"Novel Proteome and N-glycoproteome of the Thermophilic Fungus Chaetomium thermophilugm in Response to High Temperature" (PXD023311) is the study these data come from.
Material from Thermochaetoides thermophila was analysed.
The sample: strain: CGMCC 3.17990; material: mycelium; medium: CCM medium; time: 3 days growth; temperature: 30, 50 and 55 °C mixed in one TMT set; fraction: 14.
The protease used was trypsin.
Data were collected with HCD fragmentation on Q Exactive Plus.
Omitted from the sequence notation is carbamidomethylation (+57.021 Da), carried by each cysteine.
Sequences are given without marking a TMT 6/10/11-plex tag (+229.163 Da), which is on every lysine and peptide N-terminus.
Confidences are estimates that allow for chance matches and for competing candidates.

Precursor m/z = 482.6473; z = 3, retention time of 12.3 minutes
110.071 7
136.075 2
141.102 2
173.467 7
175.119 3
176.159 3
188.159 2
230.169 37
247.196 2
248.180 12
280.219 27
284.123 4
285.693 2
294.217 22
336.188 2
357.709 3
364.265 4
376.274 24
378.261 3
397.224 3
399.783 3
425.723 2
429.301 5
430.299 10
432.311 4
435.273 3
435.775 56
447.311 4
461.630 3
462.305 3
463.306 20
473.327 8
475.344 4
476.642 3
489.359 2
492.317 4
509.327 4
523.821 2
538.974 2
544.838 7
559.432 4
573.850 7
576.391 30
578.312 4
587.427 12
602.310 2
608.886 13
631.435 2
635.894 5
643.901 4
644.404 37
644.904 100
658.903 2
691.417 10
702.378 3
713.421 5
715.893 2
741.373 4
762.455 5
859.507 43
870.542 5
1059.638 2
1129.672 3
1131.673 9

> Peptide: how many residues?
Peptide length = 7 residues.

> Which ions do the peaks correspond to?
376.27 y1 +K, 463.31 y2 +S, 576.39 y3 +I, 691.42 y4 +D, 762.46 y5 +A, 859.51 y6 +P, 587.43 b1 +K, 294.22 b1++, 378.26 b3++ +PA, 870.54 b4 +D, 435.78 b4++, 492.32 b5++ +I, 559.43 a1, 476.64 precursor-H2O+++, 284.12 int. PAD, 230.17 cleaved tag

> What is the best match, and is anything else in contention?
KPADISK
ID confidence: 99%

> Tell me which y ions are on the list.
y1, y2, y3, y4, y5 and y6.

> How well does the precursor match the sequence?
Against the calculated m/z of 482.6480, the error is -1.5 ppm.

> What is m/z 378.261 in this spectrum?
The peak at m/z 378.261 comes from b3++, that is, the first 3 residues (KPA), charge 2+.

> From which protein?
VPS4-associated protein 1 (CTHT_0021060, G0S3H5, Chaetomium thermophilum), residues 118 to 124.